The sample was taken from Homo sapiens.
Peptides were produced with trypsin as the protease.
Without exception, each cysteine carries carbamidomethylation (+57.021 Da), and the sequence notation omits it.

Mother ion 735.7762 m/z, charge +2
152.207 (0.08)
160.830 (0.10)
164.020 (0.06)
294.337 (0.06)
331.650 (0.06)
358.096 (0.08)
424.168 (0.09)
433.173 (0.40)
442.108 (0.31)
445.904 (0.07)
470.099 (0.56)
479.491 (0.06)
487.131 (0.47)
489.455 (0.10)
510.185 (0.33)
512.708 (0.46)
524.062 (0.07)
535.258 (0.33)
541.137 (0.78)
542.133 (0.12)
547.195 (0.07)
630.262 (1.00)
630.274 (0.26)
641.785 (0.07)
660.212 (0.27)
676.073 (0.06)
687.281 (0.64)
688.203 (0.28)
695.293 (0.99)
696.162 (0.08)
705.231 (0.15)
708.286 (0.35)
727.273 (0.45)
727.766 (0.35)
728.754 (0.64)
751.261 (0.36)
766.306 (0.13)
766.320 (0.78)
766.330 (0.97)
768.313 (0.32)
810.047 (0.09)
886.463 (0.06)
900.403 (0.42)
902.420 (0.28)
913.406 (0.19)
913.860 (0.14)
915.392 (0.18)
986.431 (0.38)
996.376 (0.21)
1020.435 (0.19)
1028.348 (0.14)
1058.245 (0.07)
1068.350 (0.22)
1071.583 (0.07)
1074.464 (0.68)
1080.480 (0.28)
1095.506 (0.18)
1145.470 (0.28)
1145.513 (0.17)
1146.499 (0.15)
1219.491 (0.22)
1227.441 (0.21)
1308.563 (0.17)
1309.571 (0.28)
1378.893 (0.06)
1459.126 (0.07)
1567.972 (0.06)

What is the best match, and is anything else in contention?
QDY(+79.97)AFACEQMK
Match probability: 0.99
Next best: nothing close

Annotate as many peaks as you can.
mz,ion
695.293,y5+
541.137,b4-NH3+
766.320,y6+
470.099,b3-NH3+
487.131,b3+
727.273,prec-NH3++
535.258,y4+
688.203,b5-NH3+
1227.441,y9+
913.406,y7+
705.231,b5+

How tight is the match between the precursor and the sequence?
Using the theoretical m/z of 735.7751, one obtains an error of +1.5 ppm.

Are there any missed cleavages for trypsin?
No.